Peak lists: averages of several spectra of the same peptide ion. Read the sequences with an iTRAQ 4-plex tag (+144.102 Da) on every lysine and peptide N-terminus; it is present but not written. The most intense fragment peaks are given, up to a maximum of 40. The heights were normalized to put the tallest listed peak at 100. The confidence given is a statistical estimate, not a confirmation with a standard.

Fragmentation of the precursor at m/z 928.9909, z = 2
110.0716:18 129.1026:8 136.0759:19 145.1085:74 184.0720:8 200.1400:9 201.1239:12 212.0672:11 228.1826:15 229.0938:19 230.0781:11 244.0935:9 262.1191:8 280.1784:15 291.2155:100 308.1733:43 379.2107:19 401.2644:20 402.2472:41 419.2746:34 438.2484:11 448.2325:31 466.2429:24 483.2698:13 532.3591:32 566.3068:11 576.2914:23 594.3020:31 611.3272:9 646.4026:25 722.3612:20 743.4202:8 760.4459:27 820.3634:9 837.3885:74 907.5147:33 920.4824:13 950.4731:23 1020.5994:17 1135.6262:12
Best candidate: YASQQDIFNNLQK - very high, 99%
Modified residues: only the fixed ones | Elemental formula: C77[13C]6H129N21[15N]2O25 | Calculated monoisotopic mass: 1855.9672 Da | Backbone bonds with an ion: 12 of 12
Assignments: [(136.0759, "immonium Y"), (145.1085, "tag ion"), (229.0938, "int. NN"), (244.0935, "int. QD"), (262.1191, "int. FN"), (280.1784, "a1"), (291.2155, "y1"), (308.1733, "b1"), (379.2107, "b2"), (401.2644, "y2-H2O"), (402.2472, "y2-NH3"), (419.2746, "y2"), (438.2484, "a3"), (448.2325, "b3-H2O"), (466.2429, "b3"), (532.3591, "y3"), (566.3068, "a4"), (576.2914, "b4-H2O"), (594.3020, "b4"), (646.4026, "y4"), (722.3612, "b5"), (743.4202, "y5-NH3"), (760.4459, "y5"), (820.3634, "b6-NH3"), (837.3885, "b6"), (907.5147, "y6"), (920.4824, "precursor-NH3(2+)"), (950.4731, "b7"), (1020.5994, "y7"), (1135.6262, "y8")]

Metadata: Derived from Plasmodium falciparum. Spectra were acquired by HCD fragmentation.